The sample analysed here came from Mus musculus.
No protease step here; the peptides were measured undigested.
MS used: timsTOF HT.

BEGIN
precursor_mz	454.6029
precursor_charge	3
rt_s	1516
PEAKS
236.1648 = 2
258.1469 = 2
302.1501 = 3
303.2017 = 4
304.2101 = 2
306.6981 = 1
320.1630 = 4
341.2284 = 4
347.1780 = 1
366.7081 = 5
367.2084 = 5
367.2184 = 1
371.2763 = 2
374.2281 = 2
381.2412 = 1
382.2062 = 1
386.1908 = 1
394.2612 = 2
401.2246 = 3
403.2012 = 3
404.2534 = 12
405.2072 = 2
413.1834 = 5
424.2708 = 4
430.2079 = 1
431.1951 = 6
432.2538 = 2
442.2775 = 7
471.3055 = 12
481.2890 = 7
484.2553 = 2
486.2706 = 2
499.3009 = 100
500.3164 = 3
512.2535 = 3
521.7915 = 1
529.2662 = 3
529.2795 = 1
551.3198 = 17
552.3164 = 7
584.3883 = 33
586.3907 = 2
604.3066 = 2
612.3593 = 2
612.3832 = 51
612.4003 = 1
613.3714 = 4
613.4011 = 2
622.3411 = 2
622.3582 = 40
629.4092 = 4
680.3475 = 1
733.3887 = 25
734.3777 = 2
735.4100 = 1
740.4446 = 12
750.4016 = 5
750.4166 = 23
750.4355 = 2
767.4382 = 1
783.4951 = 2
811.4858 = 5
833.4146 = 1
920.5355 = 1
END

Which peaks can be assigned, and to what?
y3 +VGK at 303.2017, y4 +T at 404.2534, y5 +F at 551.3198, y6 +A at 622.3582, y7 +Q at 750.4166, y8 2+ +I at 432.2538, y9 +G at 920.5355, b3 +RAI at 341.2284, b4 +T at 442.2775, b5 +G at 499.3009, b6 +I at 612.3832, b6 2+ at 306.6981, b7 +Q at 740.4446, b8 +A at 811.4858, y7-NH3 at 733.3887, y7-H2O 2+ at 366.7081, b4-H2O at 424.2708, b5-H2O at 481.2890, b10-NH3 2+ at 521.7915, a5 at 471.3055, a6 at 584.3883, TVG internal at 258.1469, AFT-H2O internal at 302.1501, AFT internal at 320.1630

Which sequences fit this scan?
RAITGIQAFTVGK
Certainty: secure, 99%

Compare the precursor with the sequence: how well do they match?
Against the calculated m/z of 454.6015, the error is +3.1 ppm.